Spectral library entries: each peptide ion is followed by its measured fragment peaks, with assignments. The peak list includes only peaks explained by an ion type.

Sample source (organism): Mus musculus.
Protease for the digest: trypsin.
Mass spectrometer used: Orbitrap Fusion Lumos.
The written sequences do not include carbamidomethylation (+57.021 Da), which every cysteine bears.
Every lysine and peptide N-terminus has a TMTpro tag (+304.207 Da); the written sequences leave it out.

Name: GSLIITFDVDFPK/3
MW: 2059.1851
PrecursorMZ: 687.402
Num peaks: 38
120.081 196 imm F
187.107 28 internal DV-CO
187.144 15 internal IT-CO
197.128 48 internal IT-H2O
201.123 18 internal SL
215.102 24 internal DV
215.139 41 internal IT
221.128 92 internal TF-CO
235.107 32 internal FD-CO
249.123 51 internal TF
263.102 62 internal FD
305.214 81 whole tag
330.129 26 internal DVD
362.236 22 b1
364.150 145 internal TFD
449.268 90 b2
451.320 267 y1
477.198 28 internal FDVD
477.234 26 internal ITFD
534.357 73 a3
544.341 33 b3-H2O
548.372 897 y2
562.352 564 b3
647.441 90 a4
657.425 23 b4-H2O
675.436 999 b4
695.441 130 y3
760.525 24 a5
788.520 383 b5
806.473 25 y11^2+
810.467 100 y4
871.556 205 b6-H2O
889.567 175 b6
909.536 19 y5
1018.624 17 b7-H2O
1024.563 17 y6
1151.661 74 b8
1365.756 18 b10
Confidence: 99%

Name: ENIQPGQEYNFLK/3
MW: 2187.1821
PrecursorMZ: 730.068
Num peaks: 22
120.080 288 imm F
136.075 230 imm Y
155.081 50 internal PG
240.097 49 internal QE-H2O
258.107 57 internal QE
283.139 200 internal QPG
305.214 293 whole tag
406.261 102 a1
412.182 133 internal PGQE
434.256 153 b1
451.319 999 y1
520.305 52 a2
548.299 433 b2
564.403 560 y2
633.388 162 a3
661.383 317 b3
689.291 46 internal PGQEYN
711.471 170 y3
761.445 107 a4
789.440 675 b4
825.513 57 y4
988.577 64 y5
Confidence: 99%